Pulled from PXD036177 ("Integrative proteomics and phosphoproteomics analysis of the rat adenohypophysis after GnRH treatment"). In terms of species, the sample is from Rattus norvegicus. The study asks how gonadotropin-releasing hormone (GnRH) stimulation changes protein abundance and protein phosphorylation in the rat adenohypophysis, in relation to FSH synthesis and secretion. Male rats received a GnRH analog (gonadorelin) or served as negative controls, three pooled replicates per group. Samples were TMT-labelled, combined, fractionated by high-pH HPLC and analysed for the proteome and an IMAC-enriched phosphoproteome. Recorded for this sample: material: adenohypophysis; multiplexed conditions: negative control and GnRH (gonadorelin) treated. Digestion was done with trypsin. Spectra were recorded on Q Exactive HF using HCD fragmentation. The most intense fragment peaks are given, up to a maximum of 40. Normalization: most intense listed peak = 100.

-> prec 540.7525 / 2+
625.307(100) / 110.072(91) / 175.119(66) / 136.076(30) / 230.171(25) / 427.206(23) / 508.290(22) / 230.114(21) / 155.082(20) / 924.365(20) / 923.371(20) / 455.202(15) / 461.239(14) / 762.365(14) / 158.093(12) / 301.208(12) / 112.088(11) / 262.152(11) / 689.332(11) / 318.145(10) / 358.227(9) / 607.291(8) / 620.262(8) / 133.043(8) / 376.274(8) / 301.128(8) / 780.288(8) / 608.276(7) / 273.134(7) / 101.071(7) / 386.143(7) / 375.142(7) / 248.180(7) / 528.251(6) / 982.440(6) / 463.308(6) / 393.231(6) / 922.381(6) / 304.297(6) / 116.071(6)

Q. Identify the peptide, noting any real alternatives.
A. (+229.16)-AC(+57.02)PMC(+57.02)GR (99%)

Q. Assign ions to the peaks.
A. [(112.088, "imm. R-17"), (133.043, "imm. C(cam)"), (158.093, "y1-17"), (175.119, "y1"), (230.171, "cleaved tag"), (301.208, "b1"), (375.142, "y3-17"), (461.239, "b2"), (620.262, "y5"), (689.332, "b4"), (780.288, "y6")]

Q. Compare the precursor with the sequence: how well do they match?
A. m/z (calc) = 540.7511; error = +2.5 ppm.

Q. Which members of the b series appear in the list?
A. b1, b2 and b4.